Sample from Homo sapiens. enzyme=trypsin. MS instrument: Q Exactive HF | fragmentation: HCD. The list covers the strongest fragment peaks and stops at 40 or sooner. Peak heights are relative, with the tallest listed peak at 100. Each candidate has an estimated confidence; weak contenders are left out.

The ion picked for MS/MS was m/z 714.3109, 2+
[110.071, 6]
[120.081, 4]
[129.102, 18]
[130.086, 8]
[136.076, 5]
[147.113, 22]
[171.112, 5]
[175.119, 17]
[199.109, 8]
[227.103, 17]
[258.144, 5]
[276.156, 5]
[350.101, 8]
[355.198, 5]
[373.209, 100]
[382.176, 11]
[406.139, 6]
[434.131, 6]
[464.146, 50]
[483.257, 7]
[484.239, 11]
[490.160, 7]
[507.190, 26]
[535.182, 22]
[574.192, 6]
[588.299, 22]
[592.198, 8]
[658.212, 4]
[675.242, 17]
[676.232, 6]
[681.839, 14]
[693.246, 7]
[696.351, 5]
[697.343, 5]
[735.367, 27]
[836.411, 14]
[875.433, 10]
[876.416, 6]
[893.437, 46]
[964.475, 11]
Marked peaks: 120.081 -> immonium F; 129.102 -> y1-H2O+; 130.086 -> y1-NH3+; 147.113 -> y1+; 171.112 -> a2+; 199.109 -> b2+; 227.103 -> int(PE); 258.144 -> y2-H2O+; 276.156 -> y2+; 350.101 -> b3+; 355.198 -> y3-H2O+; 373.209 -> y3+; 434.131 -> int(PC[+47.9847]NA); 464.146 -> b4+; 483.257 -> y4-H2O+; 484.239 -> y4-NH3+; 507.190 -> a5+; 535.182 -> b5+; 574.192 -> b6-H2O+; 588.299 -> y5+; 592.198 -> b6+; 675.242 -> b7-H2O+; 676.232 -> b7-NH3+; 693.246 -> b7+; 735.367 -> y6+; 836.411 -> y7+; 875.433 -> y8-H2O+; 876.416 -> y8-NH3+; 893.437 -> y8+; 964.475 -> y9+
ID: TPC[+47.9847]NAGTFSQPEK (90%)
PTMs: trioxidation on C3
Elemental formula: C58H90N16O24S
Monoisotopic mass: 1426.6035 Da
Matched intensity: 86%
Backbone bonds with an ion: 10 of 12
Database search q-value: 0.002
Source protein: Mitotic checkpoint protein BUB3 (BUB3, O43684)
Observed mass: 1426.607 Da